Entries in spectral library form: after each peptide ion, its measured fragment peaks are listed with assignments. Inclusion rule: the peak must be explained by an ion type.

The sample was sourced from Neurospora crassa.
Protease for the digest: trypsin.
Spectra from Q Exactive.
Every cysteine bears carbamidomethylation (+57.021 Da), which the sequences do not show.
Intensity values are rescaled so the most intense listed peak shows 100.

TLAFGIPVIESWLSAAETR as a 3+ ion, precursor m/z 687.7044
(102.056) 17 = imm(E)
(120.081) 66 = imm(F)
(158.092) 16 = y1-NH3
(159.092) 96 = imm(W)
(173.129) 23 = int(LS-CO)
(175.120) 50 = y1
(183.149) 17 = int(IP-CO)
(187.145) 74 = a2
(197.129) 45 = b2-H2O
(201.124) 50 = int(LS)
(211.144) 16 = int(IP)
(215.139) 45 = b2
(276.135) 15 = int(AFG)
(276.167) 44 = y2
(286.176) 16 = b3
(310.212) 14 = int(IPV)
(439.253) 17 = int(PVIE)
(472.257) 25 = b5-H2O
(476.245) 23 = y4
(547.285) 34 = y5
(585.335) 18 = b6-H2O
(603.346) 14 = b6
(634.317) 100 = y6
(747.403) 57 = y7
(933.475) 16 = y8
(1020.522) 27 = y9
(1149.536) 17 = y10
Chance of being right: 0.99

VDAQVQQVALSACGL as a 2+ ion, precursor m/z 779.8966
(101.071) 34 = imm(Q)
(132.102) 19 = y1
(133.043) 100 = imm(C(cam))
(189.124) 22 = y2
(215.103) 27 = b2
(315.130) 39 = int(DAQ)
(319.107) 17 = int(SAC)
(331.143) 25 = y3-H2O
(349.154) 93 = y3
(356.194) 36 = int(QVQ)
(414.199) 55 = b4
(513.266) 20 = b5
(641.323) 18 = b6
(752.364) 19 = b7-NH3
(769.383) 24 = b7
Chance of being right: 0.99